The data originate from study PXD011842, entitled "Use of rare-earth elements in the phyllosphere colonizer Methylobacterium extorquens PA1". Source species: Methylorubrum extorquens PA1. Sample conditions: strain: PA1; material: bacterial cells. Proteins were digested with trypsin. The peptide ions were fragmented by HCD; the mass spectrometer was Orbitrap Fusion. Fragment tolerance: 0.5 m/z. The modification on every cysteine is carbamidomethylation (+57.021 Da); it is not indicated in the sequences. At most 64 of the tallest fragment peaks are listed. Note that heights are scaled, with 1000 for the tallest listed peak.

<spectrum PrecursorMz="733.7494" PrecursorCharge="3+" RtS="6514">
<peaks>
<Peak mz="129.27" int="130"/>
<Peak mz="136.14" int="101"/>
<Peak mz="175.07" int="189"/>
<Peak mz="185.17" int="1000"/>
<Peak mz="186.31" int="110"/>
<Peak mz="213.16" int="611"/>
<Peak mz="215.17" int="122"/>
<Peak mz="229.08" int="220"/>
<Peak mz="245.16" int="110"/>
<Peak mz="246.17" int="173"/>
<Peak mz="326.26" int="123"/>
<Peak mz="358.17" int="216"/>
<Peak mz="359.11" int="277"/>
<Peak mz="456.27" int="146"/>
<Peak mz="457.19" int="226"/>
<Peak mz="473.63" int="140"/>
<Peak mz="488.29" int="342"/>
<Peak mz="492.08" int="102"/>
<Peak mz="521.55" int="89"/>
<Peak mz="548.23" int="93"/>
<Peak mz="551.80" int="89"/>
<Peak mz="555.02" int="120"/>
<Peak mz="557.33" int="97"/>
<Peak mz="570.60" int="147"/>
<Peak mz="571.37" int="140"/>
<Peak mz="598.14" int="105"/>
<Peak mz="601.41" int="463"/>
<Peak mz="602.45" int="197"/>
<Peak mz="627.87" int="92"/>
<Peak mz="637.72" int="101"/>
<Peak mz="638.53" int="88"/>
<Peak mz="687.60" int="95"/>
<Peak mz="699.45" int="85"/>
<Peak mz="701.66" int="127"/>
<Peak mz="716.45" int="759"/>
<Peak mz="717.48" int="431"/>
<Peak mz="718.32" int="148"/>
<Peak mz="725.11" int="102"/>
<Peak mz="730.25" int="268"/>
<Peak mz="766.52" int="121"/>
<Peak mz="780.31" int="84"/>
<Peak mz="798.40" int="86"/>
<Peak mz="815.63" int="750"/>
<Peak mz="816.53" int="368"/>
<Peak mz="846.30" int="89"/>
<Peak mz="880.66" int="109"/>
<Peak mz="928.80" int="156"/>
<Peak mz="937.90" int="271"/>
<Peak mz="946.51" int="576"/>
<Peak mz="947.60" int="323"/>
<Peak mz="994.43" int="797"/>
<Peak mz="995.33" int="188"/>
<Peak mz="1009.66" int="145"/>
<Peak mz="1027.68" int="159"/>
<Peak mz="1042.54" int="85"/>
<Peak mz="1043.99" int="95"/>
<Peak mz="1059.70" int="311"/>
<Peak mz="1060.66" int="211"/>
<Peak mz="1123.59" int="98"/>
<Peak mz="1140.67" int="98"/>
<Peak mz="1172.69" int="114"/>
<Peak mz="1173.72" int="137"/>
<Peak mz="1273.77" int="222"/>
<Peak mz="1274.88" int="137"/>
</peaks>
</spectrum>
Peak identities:
175.07  y1
185.17  a2
213.16  b2
246.17  y2
326.26  b3
488.29  y4
601.41  y5
602.45  y5 13C
627.87  b11²⁺
637.72  y11²⁺
701.66  y12²⁺
716.45  y6
717.48  y6 13C
798.40  b7
815.63  y14²⁺ or y7
946.51  y8
947.60  y8 13C
994.43  y17²⁺
1027.68  b9
1042.54  y9-NH3
1059.70  y9
1060.66  y9 13C
1140.67  b10
1172.69  y10
1273.77  y11
1274.88  y11 13C
Possible peptides:
1. LVLDEVEKTLLMVDLEIAR [99%]
Mods: none
Share of listed intensity explained: 61%
Backbone bonds with an ion: 12 of 18
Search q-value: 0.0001
From protein: Phosphoenolpyruvate carboxylase (ppc, A0A1S1P929)
Location: 802-820
Protein's organism: Methylorubrum extorquens
Neutral mass: 2198.226 Da
Stretches of unproven order: L1-V2, D4-E7, M12-V13, E16-I17